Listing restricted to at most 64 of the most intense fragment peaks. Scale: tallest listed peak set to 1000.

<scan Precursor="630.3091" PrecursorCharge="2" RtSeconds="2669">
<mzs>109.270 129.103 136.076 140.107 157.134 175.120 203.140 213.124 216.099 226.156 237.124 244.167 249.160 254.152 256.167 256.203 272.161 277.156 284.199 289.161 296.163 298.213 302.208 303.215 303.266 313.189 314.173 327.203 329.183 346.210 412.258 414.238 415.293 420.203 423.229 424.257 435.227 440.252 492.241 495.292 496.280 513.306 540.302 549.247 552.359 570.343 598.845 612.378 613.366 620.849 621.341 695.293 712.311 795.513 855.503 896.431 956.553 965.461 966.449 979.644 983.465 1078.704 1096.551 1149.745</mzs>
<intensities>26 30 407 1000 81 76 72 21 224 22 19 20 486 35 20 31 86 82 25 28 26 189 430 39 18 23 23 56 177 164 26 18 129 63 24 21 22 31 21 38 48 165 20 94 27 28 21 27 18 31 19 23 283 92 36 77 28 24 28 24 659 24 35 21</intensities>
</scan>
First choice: YISK(prop)YEMNR
Estimated confidence: 90%
Mods: propionylation on K4
Calculated mass: 1258.6016 Da
Precursor mass error: +1.6 ppm
Share of listed intensity explained: 38%
Bond coverage: 8 of 8
From protein: Complement C3 (C3, Q2UVX4)
Observed mass: 1258.604 Da
Order not shown by the fragments: none
Identified fragments:
136.076 → Imm-Y
175.120 → y1
249.160 → a2
277.156 → b2
289.161 → y2
420.203 → y3
435.227 → int SK(prop)Y
492.241 → y7^2+
549.247 → y4
712.311 → y5
896.431 → y6
965.461 → y7-H2O
983.465 → y7
1096.551 → y8

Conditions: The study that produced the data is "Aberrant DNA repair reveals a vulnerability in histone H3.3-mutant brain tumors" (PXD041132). Sample origin: Homo sapiens. Experimental condition: strain: U2OS; material: cells (histone gel bands from total extract). Enzyme: trypsin. Acquisition: HCD on Q Exactive HF.